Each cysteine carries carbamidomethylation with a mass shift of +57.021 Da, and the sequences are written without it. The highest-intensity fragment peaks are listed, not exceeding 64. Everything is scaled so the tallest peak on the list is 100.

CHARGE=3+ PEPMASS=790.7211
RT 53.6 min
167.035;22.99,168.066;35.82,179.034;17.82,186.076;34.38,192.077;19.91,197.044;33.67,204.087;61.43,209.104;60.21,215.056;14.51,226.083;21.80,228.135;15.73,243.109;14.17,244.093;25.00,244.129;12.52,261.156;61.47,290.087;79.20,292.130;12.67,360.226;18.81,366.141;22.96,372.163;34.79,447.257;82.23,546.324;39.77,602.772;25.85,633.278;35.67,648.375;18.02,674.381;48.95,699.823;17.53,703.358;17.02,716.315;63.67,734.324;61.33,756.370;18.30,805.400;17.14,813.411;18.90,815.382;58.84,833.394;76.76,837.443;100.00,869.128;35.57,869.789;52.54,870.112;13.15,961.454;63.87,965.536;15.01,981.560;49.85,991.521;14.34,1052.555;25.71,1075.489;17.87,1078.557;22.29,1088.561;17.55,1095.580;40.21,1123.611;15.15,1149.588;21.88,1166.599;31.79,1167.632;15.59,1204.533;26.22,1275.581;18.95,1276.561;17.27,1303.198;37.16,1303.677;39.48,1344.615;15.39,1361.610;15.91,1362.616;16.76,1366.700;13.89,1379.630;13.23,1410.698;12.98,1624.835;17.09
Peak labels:
ion	m/z
y_2 +NK	261.156
y_3 +V	360.226
y_4 +S	447.257
y_5 +V	546.324
y_6 +Q	674.381
y_7 +Y	837.443
y_9 +SK(carb)	1095.580
b_2 +AH	209.104
b_3 +Y	372.163
b_6 +GGF	633.278
b_7 +T	734.324
b_8 +V	833.394
b_9 +Q	961.454
b_10 +N	1075.489
b_11 +E	1204.533
b_11++	602.772
b_12 +A	1275.581
b_13 +S	1362.616
y_2-NH3	244.129
y_8-NH3	991.521
y_9-NH3	1078.557
y_10-NH3	1149.588
b_7-H2O	716.315
b_8-H2O	815.382
a_8	805.400
int. NE-H2O	226.083
int. VQ	228.135
int. QN	243.109
int. NE	244.093
int. YQ	292.130
Peptide matches:
  AHYGGFTVQNEASK(carb)YQVSVNK	90%
Mods: carbamylation on K14 | Theoretical neutral mass: 2369.1400 Da | Precursor mass error: +0.6 ppm | Explained intensity: 56% | Protein: Fibrinogen beta chain (Fgb, Q8K0E8) | Location: 344-364 | Species: Mus musculus | Stretches of unproven order: A1-H2, G4-F6, N20-K21

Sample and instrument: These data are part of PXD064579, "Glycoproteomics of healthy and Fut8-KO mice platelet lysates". Sample: Mus musculus. Platelet lysate proteins reduced, alkylated, trypsin digested, desalted on R3-C18 SPE, glycopeptides enriched by ZIC-HILIC-C8 SPE; nanoLC C18 75 min gradient, Orbitrap Exploris 480 positive mode DDA top10 HCD. The sample: material: platelet lysate; extract: HILIC glycopeptide enrichment of tryptic peptides. Proteins were subjected to digestion with trypsin. The mass spectrometer used was Orbitrap Exploris 480, with HCD as the fragmentation method.